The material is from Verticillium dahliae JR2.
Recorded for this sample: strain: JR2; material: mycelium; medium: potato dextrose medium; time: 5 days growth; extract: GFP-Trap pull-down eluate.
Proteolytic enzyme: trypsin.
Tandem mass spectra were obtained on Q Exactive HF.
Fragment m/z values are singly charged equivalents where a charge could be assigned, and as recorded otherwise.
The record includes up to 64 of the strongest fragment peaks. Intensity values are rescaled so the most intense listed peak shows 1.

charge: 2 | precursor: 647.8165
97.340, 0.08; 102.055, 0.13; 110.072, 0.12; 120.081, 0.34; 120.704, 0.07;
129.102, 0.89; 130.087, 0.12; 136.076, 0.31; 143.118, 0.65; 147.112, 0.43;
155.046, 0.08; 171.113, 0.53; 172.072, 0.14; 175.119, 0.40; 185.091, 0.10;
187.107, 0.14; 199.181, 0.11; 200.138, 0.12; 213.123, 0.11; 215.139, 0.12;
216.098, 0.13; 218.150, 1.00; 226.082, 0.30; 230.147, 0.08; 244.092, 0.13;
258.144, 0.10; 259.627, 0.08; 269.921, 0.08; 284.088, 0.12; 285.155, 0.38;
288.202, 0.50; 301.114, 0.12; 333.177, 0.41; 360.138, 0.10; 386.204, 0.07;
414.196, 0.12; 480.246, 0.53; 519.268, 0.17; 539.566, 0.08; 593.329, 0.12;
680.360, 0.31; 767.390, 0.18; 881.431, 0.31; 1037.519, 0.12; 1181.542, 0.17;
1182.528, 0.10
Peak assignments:
ion	m/z
y1 +K	147.112
y2 +A	218.150
y3 +D	333.177
y4 +F	480.246
y5 +I	593.329
y6 +S	680.360
y7 +S	767.390
y8 +N	881.431
y11 +GNE	1181.542
b2 +IG	171.113
b3 +N	285.155
b4 +E	414.196
y1-H2O	129.102
y1-NH3	130.087
y2-H2O	200.138
a2	143.118
a4	386.204
int(GN)	172.072
int(NE-CO)	216.098
int(NE-H2O)	226.082
int(NE)	244.092
int(GNE)	301.114
imm(E)	102.055
imm(F)	120.081
Match: IGNENSSIFDAK, probability 0.99
Calculated mass: 1293.6201 Da
Explained intensity: 71%
Bond coverage: 11 of 11
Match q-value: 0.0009
Protein match: Glyceraldehyde-3-phosphate dehydrogenase (BJF96_g223, A0A2J8EG89)
Position in protein: 287-298
Taxon: Verticillium dahliae
Neutral mass: 1293.618 Da
Specificity: one end was not made by the enzyme
Order not fixed by the main ion series: none